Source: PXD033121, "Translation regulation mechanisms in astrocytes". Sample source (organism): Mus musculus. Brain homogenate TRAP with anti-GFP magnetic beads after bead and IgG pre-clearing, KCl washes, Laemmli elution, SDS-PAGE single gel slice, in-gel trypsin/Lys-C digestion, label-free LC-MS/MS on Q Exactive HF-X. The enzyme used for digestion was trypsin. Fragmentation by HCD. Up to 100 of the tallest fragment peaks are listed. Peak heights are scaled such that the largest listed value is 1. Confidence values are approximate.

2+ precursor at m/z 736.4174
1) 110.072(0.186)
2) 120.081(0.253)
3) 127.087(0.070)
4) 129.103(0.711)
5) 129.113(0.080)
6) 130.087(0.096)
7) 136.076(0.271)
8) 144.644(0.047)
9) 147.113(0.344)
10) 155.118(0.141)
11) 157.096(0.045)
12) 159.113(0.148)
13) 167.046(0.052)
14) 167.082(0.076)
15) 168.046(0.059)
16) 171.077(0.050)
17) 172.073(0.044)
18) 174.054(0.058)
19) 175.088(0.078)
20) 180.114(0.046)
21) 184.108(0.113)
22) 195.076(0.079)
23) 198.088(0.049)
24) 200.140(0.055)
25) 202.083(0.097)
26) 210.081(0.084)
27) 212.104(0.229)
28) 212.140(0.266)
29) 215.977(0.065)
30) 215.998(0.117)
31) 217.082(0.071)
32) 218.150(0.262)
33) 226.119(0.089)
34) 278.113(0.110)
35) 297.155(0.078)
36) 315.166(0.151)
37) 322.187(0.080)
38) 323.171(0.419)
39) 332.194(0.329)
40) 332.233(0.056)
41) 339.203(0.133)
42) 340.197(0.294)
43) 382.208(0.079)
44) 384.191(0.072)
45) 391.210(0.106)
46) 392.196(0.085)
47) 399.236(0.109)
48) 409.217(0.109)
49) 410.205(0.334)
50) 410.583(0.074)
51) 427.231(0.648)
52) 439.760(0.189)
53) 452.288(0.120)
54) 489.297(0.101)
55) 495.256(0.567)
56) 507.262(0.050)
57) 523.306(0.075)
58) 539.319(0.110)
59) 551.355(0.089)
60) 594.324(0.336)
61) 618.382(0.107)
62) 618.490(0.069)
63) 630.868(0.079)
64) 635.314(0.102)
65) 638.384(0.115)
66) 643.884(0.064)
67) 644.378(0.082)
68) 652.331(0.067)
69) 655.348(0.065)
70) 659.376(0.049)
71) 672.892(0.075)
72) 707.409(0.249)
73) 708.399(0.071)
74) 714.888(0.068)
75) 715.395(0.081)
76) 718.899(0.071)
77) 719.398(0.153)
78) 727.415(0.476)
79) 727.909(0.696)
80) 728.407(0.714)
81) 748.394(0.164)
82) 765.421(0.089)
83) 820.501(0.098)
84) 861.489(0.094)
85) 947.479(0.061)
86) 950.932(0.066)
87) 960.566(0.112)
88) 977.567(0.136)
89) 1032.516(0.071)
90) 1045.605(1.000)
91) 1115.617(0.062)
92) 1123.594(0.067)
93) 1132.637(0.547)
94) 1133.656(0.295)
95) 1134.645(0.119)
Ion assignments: 147.113 [y1 +K], 218.150 [y2 +A], 332.194 [y3 +N], 495.256 [y4 +Y], 594.324 [y5 +V], 707.409 [y6 +L], 820.501 [y7 +L], 1045.605 [y9 +PQ], 523.306 [y9(2+)], 1132.637 [y10 +S], 630.868 [y11(2+) +K], 659.376 [y12(2+) +G], 212.104 [b2 +[+26.0157]-QG], 340.197 [b3 +K], 427.231 [b4 +S], 765.421 [b7 +PQL], 439.760 [b8(2+) +L], 977.567 [b9 +V], 489.297 [b9(2+)], 129.103 [y1-18], 130.087 [y1-17], 200.140 [y2-18], 315.166 [y3-17], 1115.617 [y10-17], 195.076 [b2-17], 322.187 [b3-18], 323.171 [b3-17], 409.217 [b4-18], 410.205 [b4-17], 507.262 [b5-17], 635.314 [b6-17], 748.394 [b7-17], 861.489 [b8-17], 960.566 [b9-17], 127.087 [a1], 184.108 [a2], 399.236 [a4], 727.415 [precursor-18(2+)], 727.909 [precursor-17(2+)], 226.119 [int PQ], 278.113 [int YN], 339.203 [int PQL], 452.288 [int PQLL], 551.355 [int PQLLV], 136.076 [imm. Y], 728.407 [precursor-17(2+)+i]
Possible identities:
1. [+26.0157]-QGKSPQLLVYNAK 80%
2. something else 20%